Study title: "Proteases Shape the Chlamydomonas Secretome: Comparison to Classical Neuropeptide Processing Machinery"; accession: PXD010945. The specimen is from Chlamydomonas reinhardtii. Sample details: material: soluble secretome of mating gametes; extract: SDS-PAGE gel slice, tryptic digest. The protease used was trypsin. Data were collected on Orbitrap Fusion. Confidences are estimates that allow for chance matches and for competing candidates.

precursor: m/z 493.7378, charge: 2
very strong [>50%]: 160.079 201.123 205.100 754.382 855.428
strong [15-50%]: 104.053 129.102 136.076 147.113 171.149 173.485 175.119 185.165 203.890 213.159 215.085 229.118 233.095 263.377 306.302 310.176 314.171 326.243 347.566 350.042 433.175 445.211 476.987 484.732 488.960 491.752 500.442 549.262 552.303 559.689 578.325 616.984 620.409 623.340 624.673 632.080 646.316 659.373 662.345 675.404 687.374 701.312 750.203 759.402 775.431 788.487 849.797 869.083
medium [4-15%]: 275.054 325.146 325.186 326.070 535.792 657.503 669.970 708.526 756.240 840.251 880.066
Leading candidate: MTMAELYK
Certainty: near certain, 99%
PTMs: none | Calculated mass: 985.4613 Da | Backbone bonds with an ion: 6 of 7 | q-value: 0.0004 | Protein's organism: Chlamydomonas reinhardtii | Precursor neutral mass: 985.461 Da | Stretches of unproven order: E5-L6
Peak annotations: {"104.05": "imm M", "129.10": "y1-H2O", "136.08": "imm Y", "147.11": "y1", "205.10": "a2", "215.09": "b2-H2O", "233.10": "b2", "310.18": "y2", "314.17": "int(AEL)", "433.18": "int(TMAE)", "445.21": "int(MAEL)", "484.73": "precursor-H2O^2", "552.30": "y4", "623.34": "y5", "754.38": "y6", "855.43": "y7"}